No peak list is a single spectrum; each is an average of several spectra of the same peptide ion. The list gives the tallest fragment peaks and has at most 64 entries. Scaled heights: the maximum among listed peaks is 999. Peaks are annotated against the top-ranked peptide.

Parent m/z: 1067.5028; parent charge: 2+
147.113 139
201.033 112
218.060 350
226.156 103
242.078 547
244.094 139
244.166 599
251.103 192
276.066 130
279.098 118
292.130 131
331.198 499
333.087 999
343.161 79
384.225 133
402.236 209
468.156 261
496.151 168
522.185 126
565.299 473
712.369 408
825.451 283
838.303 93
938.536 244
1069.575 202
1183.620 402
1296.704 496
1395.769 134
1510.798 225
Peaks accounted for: 147.113 (y(1)+), 244.166 (y(2)+), 331.198 (y(3)+), 402.236 (y(4)+), 565.299 (y(5)+), 712.369 (y(6)+), 825.451 (y(7)+), 938.536 (y(8)+), 1069.575 (y(9)+), 1183.620 (y(10)+), 1296.704 (y(11)+), 1395.769 (y(12)+), 1510.798 (y(13)+), 218.060 (b(2)+), 333.087 (b(3)+), 496.151 (b(4)+), 838.303 (b(7)+), 226.156 (y(2)-H2O+), 384.225 (y(4)-H2O+), 468.156 (a(4)+), 244.094 (internal-QD), 251.103 (internal-DY-CO), 276.066 (internal-C[Carbamidomethyl]D), 279.098 (internal-DY), 292.130 (internal-YQ), 343.161 (internal-QDV), 522.185 (internal-DYQD)
Suggested sequence: GC[Carbamidomethyl]DYQDVLNMLLFYASPK (firm, 99%)
Modifications: carbamidomethylation on C2
Elemental formula: C96H144N22O29S2
Backbone bonds with an ion: 16 of 17
Taxon: Escherichia coli

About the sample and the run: The biological source of the sample is Escherichia coli. Note that fragmentation was by HCD.